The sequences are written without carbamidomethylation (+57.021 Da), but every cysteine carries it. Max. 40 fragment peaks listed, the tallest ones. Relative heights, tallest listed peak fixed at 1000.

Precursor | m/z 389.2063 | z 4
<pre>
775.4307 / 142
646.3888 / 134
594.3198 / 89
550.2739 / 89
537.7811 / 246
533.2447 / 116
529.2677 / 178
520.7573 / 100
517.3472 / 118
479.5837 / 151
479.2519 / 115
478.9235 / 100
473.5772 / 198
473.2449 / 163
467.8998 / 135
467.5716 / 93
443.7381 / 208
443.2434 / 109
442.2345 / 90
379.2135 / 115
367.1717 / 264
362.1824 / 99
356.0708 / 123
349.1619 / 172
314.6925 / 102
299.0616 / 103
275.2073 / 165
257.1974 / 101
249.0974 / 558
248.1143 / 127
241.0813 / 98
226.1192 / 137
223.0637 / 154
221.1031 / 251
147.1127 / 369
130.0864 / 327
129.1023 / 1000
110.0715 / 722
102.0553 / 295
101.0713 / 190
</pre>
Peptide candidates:
1. TQHIGNQEENKKK	almost certain
Molecular formula: C64H108N22O23
Monoisotopic mass: 1552.7958 Da
Explained intensity: 64%
Backbone bonds with an ion: 8 of 12
Neutral mass: 1552.796 Da
Order not shown by the fragments: T1-Q2, G5-Q7, N10-K11
Labelled peaks:
- y1, 147.1127
- y2, 275.2073
- y4, 517.3472
- y5, 646.3888
- y6, 775.4307
- y9++, 537.7811
- y10++, 594.3198
- y11+++, 442.2345
- b3, 367.1717
- y1-H2O, 129.1023
- y1-NH3, 130.0864
- y2-H2O, 257.1974
- y5-H2O++, 314.6925
- y6-H2O++, 379.2135
- y7-H2O++, 443.2434
- y7-NH3++, 443.7381
- y9-NH3++, 529.2677
- b3-H2O, 349.1619
- Q immonium, 101.0713
- E immonium, 102.0553
- H immonium, 110.0715

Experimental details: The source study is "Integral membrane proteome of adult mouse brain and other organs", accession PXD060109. The sample was obtained from Mus musculus. The sample: genotype: wild type; material: kidney; extract: integral membrane fraction (carbonate-extracted); time: adult. Protease used: trypsin.